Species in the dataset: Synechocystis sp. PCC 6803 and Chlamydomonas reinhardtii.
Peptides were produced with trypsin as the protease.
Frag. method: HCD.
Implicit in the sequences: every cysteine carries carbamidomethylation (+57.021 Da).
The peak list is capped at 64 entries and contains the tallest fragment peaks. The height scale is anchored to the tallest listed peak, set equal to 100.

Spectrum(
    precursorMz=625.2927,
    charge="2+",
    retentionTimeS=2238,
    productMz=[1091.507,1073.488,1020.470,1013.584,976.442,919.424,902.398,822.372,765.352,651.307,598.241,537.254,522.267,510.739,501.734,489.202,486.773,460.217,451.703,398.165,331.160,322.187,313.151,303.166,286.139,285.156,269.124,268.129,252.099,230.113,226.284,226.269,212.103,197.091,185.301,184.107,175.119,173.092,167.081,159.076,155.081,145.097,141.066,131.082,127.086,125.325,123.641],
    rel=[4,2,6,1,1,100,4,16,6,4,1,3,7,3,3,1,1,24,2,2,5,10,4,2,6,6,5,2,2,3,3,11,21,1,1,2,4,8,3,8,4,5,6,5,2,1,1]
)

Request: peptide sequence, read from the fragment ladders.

The precursor at m/z 625.2927 with charge 2+ has a neutral mass of 1248.571 Da.

Reading from the C-terminal end, the y series starts at water plus a proton (19.018):
y1 175.119: +156.101 = R
y2 322.187: +147.068 = F
y4 522.267: +200.080 = a gap (could be A + E, in either order)
y5 651.307: +129.040 = E
y6 765.352: +114.045 = N
y7 822.372: +57.020 = G
y8 919.424: +97.052 = P
y9 1020.470: +101.046 = T
y10 1091.507: +71.037 = A
From the last y ion up to MH+: 158.07 = a gap (could be A + S, or G + T, in either order)

b ions read from the N-terminal end; the starting point is a proton (1.007):
b2 159.076: +158.069 = a gap (could be A + S, or G + T, in either order)
b3 230.113: +71.037 = A
b4 331.160: +101.047 = T

From these steps alone: <158.069>ATPGNE<200.080>FR.

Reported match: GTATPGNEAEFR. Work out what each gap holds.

158.069 = GT (calculated 158.069)
200.080 = AE (calculated 200.080)
The whole peptide comes to 1248.573 Da, against 1248.571 measured.

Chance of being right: 0.99
Peak labels: {"int. PG-CO": 127.086, "a2": 131.082, "b2-H2O": 141.066, "int. TA-CO": 145.097, "int. PG": 155.081, "b2": 159.076, "int. TA": 173.092, "y1": 175.119, "b3-H2O": 212.103, "b3": 230.113, "int. PGN": 269.124, "a4": 303.166, "b4-H2O": 313.151, "y2": 322.187, "b4": 331.160, "int. PGNE": 398.165, "y8-NH3(2+)": 451.703, "y8(2+)": 460.217, "y9-H2O(2+)": 501.734, "y9(2+)": 510.739, "y4": 522.267, "y10-H2O(2+)": 537.254, "int. PGNEAE": 598.241, "y5": 651.307, "y6": 765.352, "y7": 822.372, "y8-NH3": 902.398, "y8": 919.424, "y9": 1020.470, "y10-H2O": 1073.488, "y10": 1091.507}